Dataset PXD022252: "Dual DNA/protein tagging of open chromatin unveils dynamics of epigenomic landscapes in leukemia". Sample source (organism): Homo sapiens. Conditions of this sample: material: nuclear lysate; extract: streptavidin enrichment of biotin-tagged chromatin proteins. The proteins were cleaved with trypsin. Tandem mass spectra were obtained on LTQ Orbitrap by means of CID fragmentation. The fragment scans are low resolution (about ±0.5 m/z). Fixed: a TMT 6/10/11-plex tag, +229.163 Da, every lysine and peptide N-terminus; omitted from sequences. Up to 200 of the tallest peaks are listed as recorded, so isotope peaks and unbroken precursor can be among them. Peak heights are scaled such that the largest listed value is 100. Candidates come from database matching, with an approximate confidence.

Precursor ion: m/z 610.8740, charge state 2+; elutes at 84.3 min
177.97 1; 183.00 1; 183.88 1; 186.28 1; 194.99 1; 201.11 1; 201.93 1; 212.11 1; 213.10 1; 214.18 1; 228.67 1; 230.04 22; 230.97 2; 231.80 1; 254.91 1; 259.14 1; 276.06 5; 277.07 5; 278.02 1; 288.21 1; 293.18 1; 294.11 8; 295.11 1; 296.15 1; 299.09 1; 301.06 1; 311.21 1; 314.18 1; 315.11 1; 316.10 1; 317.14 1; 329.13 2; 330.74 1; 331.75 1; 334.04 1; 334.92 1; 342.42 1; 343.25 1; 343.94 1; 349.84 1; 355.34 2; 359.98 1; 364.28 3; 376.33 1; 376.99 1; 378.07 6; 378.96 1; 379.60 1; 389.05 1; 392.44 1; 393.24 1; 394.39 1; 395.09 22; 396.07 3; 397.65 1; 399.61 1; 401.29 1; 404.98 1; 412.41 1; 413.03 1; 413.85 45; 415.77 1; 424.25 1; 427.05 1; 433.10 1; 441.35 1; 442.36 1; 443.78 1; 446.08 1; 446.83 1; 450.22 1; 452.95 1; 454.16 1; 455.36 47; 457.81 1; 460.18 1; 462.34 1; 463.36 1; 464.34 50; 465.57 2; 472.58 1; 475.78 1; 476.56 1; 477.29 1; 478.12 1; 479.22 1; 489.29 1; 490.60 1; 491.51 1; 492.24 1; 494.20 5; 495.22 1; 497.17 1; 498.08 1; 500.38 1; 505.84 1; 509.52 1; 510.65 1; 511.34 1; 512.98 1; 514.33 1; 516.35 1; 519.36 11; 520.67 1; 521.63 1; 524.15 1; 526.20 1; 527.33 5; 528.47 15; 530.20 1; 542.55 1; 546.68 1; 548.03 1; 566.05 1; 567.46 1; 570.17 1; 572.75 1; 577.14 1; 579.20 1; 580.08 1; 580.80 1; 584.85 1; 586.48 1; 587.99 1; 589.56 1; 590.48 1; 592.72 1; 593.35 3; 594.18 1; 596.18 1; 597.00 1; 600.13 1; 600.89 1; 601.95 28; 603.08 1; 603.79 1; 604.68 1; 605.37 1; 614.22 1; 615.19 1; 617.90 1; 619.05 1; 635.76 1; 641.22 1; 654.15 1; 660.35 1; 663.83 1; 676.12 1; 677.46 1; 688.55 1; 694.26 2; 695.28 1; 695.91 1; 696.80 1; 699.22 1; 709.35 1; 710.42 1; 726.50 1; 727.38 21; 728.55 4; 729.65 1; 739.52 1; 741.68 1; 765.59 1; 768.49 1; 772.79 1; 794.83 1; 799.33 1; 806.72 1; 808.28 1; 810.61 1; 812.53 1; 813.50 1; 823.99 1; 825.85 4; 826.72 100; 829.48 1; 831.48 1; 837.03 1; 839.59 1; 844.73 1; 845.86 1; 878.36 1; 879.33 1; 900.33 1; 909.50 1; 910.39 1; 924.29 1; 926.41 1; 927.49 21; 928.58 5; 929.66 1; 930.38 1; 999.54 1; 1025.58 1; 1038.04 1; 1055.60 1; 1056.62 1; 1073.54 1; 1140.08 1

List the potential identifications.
{"ILASLVTQF": "99%"}

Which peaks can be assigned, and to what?
294.11: y2, 395.09: y3, 494.20: y4, 527.33: b3, 727.38: b5, 826.72: b6, 927.49: b7, 276.06: y2-H2O, 277.07: y2-NH3, 378.07: y3-NH3, 601.95: parent-H2O(2+), 378.96: y3-NH3 isotope, 396.07: y3 isotope, 495.22: y4 isotope, 728.55: b5 isotope, 928.58: b7 isotope

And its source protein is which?
Symplekin (SYMPK, Q92797), residues 588 to 596.

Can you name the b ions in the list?
b3, b5, b6 and b7.